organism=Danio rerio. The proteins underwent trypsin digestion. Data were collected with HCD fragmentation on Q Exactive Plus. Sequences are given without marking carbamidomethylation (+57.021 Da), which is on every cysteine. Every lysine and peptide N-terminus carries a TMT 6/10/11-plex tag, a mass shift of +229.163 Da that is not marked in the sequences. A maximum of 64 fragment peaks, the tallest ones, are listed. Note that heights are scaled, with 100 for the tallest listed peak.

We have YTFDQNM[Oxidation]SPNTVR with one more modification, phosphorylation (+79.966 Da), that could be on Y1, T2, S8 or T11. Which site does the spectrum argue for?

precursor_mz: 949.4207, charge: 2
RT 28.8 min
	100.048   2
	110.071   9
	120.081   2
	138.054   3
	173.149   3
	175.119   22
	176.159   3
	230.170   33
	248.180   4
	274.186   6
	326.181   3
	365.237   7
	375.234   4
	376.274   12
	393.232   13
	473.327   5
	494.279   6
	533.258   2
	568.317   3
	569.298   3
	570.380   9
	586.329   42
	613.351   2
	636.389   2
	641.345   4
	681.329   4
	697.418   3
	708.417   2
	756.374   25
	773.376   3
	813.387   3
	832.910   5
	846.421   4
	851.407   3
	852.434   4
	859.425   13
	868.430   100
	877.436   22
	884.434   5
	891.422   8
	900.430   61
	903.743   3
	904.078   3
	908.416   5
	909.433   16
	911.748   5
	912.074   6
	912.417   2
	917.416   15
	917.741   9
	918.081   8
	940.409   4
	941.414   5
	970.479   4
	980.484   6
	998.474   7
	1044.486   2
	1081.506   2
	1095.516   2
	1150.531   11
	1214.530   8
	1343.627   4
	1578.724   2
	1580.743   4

So it is S8: YTFDQNM[Oxidation]S[Phospho]PNTVR. Putting the modification on S8 matches y3 at 375.234 and y5 at 586.329; putting it on T11 does not. Looking at b2 at 494.279, b4 at 756.374 and b6 at 998.474, the match is with S8, not with T2. Placement on S8 fits b1 at 393.232, b4 at 756.374 and b6 at 998.474; placement on Y1 does not.

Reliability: 99%
Peak labels: 900.430 -> precursor-98^2+, 586.329 -> y5, 230.170 -> cleaved tag, 756.374 -> b4, 175.119 -> y1, 917.416 -> precursor-64^2+, 393.232 -> b1, 1214.530 -> b8-98, 998.474 -> b6, 365.237 -> a1, 274.186 -> y2, 494.279 -> b2, 884.434 -> b5, 970.479 -> a6, 940.409 -> precursor-18^2+, 641.345 -> b3, 375.234 -> y3, 568.317 -> y5-18, 569.298 -> y5-17, 1044.486 -> y9-98, 613.351 -> a3, 1081.506 -> b7-64, 120.081 -> immonium F